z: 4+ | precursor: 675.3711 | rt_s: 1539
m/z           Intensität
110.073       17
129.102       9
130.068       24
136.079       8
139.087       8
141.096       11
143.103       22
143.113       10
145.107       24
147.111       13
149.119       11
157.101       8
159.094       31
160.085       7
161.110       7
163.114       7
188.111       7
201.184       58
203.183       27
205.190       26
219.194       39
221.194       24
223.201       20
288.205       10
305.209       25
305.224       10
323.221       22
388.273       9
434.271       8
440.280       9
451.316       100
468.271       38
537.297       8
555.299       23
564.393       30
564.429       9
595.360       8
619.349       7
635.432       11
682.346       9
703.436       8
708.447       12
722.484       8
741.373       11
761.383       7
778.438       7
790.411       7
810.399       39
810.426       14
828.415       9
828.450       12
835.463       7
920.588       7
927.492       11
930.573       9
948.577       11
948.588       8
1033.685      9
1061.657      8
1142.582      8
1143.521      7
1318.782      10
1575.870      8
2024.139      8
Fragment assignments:
451.316: y1 +K[iTRAQ8plex]
564.393: y2 +L
635.432: y3 +A
722.484: y4 +S
468.271: b1 +[iTRAQ8plex]-Y
555.299: b2 +S
741.373: b3 +W
828.415: b4 +S
927.492: b5 +V
1575.870: b8 +TDK[iTRAQ8plex]
537.297: b2-H2O
810.399: b4-H2O
440.280: a1
159.094: imm. W
305.209: cleaved tag
Leading candidate: [iTRAQ8plex]-YSWSVTDK[iTRAQ8plex]EGAGSSALK[iTRAQ8plex] (99%)
PTMs: an iTRAQ 8-plex tag on the N-terminus, an iTRAQ 8-plex tag on K8 and an iTRAQ 8-plex tag on K17 | Precursor mass error: -7.0 ppm | Intensity explained: 36% | Cleavages seen: 10 of 16 | From protein: Spermatid perinuclear RNA-binding protein (STRBP, A0ABI7XBW9)

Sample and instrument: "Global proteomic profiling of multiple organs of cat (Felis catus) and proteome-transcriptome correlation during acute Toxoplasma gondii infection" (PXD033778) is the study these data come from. Organism of origin: Felis catus. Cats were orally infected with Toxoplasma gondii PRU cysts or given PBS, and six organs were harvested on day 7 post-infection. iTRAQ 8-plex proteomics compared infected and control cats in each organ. The proteins were cleaved with trypsin. The peptides were measured on TripleTOF 5600.